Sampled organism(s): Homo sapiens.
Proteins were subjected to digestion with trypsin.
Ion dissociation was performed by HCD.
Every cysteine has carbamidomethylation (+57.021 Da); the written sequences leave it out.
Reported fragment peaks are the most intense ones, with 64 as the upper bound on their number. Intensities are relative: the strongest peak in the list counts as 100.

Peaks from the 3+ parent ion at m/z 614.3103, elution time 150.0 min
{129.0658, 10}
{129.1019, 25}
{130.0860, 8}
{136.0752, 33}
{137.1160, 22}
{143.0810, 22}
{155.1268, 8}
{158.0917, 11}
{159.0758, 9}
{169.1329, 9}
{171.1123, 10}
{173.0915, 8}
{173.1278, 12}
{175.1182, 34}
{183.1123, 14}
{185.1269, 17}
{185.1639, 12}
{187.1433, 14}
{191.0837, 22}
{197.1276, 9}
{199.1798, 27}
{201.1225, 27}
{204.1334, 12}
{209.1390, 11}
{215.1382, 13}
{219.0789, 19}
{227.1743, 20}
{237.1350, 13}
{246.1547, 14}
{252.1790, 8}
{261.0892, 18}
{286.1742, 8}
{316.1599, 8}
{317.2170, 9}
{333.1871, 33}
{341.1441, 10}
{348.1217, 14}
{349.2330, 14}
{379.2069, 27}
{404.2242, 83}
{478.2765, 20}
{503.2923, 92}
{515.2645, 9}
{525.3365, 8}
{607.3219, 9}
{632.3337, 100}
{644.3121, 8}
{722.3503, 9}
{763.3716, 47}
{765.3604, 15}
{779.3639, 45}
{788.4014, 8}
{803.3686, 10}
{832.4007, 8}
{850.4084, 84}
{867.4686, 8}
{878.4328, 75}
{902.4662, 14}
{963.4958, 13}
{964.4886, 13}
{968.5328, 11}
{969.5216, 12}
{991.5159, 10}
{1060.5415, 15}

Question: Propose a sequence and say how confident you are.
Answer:
  LQHVEDGVLSMQ[Deamidated]VASAR (prob. 99%)

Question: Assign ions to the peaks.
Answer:
632.3337	y_6
503.2923	y_5
850.4084	y_8
404.2242	y_4
878.4328	b_8
763.3716	y_7
779.3639	b_7
175.1182	y_1
333.1871	y_3
379.2069	b_3
201.1225	int. LS
191.0837	int. SM-28
478.2765	b_4
219.0789	int. SM
261.0892	int. MQ[Deamidated]
1060.5415	b_10-18
348.1217	int. SMQ[Deamidated]
246.1547	y_2
183.1123	int. LS-18
963.4958	y_9
237.1350	int. HV
173.1278	int. LS-28
158.0917	y_1-17
209.1390	int. HV-28
991.5159	b_9
171.1123	int. VA
159.0758	int. AS
722.3503	b_6
607.3219	b_5
316.1599	y_3-17
832.4007	y_8-18

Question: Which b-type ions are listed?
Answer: b3, b4, b5, b6, b7, b8 and b9.

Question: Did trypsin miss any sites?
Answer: None were missed.

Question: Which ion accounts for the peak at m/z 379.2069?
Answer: The signal at m/z 379.2069 corresponds to b_3, namely the first 3 residues (LQH), charge 1+.